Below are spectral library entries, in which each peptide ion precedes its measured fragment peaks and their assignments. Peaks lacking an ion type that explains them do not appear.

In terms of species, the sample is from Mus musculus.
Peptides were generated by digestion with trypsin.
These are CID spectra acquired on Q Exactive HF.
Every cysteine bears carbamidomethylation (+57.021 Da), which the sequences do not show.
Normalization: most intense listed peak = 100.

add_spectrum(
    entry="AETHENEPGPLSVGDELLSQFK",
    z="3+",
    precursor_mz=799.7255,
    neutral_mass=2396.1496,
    peak_list=[
    (509.272,55,"y4"),
    (531.729,42,"b10^2"),
    (579.765,17,"b11-NH3^2"),
    (622.357,31,"y5"),
    (622.783,23,"b12-H2O^2"),
    (631.787,14,"b12^2"),
    (682.280,15,"b6"),
    (716.898,16,"y13^2"),
    (735.443,17,"y6"),
    (793.928,23,"y15^2"),
    (811.325,63,"b7"),
    (831.865,9,"b16^2"),
    (864.495,20,"y7"),
    (965.396,57,"b9"),
    (979.503,16,"y8"),
    (1036.533,100,"y9"),
    (1135.600,26,"y10"),
    (1147.533,19,"a11"),
    (1175.532,11,"b11"),
    (1176.535,13,"b11 M+1"),
    (1222.628,51,"y11"),
    (1244.556,9,"b12-H2O"),
    (1245.553,61,"b12-NH3"),
    (1343.624,37,"b13-H2O"),
    (1418.658,15,"b14"),
    (1432.777,50,"y13"),
    (1757.779,10,"b17-H2O")
]
)
Conf.: high, 99%

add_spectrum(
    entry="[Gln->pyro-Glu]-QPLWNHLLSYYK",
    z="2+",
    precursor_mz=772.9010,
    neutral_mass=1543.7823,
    peak_list=[
    (310.176,3,"y2"),
    (473.239,3,"y3"),
    (480.260,3,"a4"),
    (508.257,1,"b4"),
    (560.274,6,"y4"),
    (612.314,2,"y9^2"),
    (622.303,1,"b5"),
    (673.357,4,"y5"),
    (731.361,3,"a6"),
    (759.362,7,"b6"),
    (786.442,3,"y6"),
    (872.439,5,"b7"),
    (923.499,4,"y7"),
    (985.528,6,"b8"),
    (1037.542,7,"y8"),
    (1054.550,4,"b9-H2O"),
    (1072.569,6,"b9"),
    (1206.591,1,"y9-NH3"),
    (1217.613,3,"b10-H2O"),
    (1235.622,1,"b10"),
    (1336.719,3,"y10"),
    (1544.790,100,"prec")
]
)
Conf.: high, 99%

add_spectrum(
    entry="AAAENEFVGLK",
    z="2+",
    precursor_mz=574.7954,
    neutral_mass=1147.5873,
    peak_list=[
    (260.197,65,"y2"),
    (563.350,64,"y5"),
    (806.441,96,"y7"),
    (889.387,95,"b9"),
    (917.469,46,"y8-H2O"),
    (935.481,81,"y8"),
    (1002.471,49,"b10"),
    (1006.522,100,"y9")
]
)
Conf.: high, 99%